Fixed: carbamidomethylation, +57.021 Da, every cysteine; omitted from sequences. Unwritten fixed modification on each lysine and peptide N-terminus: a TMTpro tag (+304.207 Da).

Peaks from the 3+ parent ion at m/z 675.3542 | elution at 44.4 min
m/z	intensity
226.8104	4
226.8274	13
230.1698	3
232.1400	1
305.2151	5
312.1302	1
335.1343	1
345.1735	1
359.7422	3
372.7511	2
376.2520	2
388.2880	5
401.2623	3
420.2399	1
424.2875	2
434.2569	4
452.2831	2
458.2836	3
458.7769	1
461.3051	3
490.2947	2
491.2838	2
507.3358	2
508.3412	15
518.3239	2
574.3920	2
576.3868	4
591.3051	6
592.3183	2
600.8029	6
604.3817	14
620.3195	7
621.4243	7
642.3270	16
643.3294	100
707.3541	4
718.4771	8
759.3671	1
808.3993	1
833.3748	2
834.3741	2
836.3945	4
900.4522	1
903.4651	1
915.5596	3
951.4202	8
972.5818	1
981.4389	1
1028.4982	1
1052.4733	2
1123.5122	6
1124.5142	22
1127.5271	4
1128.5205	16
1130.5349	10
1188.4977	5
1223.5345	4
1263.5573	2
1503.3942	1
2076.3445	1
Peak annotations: 508.3412 y_2 +KG, 621.4243 y_3 +I, 718.4771 y_4 +P, 359.7422 y_4 2+, 401.2623 y_5 2+ +T[Dehydrated], 915.5596 y_6 +N, 458.2836 y_6 2+, 972.5818 y_7 +G, 434.2569 b_1 +E, 491.2838 b_2 +G, 620.3195 b_3 +E, 707.3541 b_4 +S, 836.3945 b_5 +E, 951.4202 b_6 +D, 1052.4733 b_7 +T, 1223.5345 b_9 +GN, 808.3993 a_5, 305.2151 intact tag
Candidates:
1. EGESEDTGNT[Dehydrated]PIKG	fairly confident, 90%
Molecular formula: C73[13C]14H140N18[15N]4O32; Precursor error: +2.6 ppm; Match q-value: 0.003; Species: Bdellovibrio bacteriovorus; Order taken from the database: K13-G14

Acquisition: Protease: trypsin. Run on Orbitrap Fusion Lumos.